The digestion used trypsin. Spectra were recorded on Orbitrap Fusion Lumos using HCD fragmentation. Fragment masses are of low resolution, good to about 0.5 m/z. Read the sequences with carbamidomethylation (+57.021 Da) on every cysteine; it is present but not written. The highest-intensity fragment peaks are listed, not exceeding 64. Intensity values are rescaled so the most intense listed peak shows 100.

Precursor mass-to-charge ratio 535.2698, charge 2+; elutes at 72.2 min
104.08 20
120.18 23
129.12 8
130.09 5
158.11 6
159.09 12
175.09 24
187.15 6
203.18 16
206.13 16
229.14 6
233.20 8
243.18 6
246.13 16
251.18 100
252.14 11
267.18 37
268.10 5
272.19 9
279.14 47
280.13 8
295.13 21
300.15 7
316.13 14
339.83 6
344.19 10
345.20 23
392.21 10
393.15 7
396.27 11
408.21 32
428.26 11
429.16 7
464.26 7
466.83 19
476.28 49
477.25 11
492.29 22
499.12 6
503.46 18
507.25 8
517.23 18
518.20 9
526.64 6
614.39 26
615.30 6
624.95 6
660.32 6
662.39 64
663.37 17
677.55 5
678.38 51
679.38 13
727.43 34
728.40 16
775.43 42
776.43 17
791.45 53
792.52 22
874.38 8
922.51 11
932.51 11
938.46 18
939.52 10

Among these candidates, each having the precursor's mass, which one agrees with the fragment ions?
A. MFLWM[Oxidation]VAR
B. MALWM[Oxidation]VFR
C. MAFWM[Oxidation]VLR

MFLWM[Oxidation]VAR, choice A.

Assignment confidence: strong
Also possible: M[Oxidation]FLWMVAR [very weak]
Peaks accounted for (best match): a2 (251.18) | y6 (791.45) | y5 (678.38) | b2 (279.14) | y1 (175.09) | F immonium (120.18) | y3 (345.20) | y4 (492.29) | y6 M+1 (792.52) | y7 (938.46) | y2 (246.13) | y5 M+1 (679.38) | W immonium (159.09) | y6^2+ (396.27) | b3 (392.21) | y7 M+1 (939.52) | y2-NH3 (229.14) | y5^2+ (339.83) | y1-NH3 (158.11) | y5-H2O (660.32)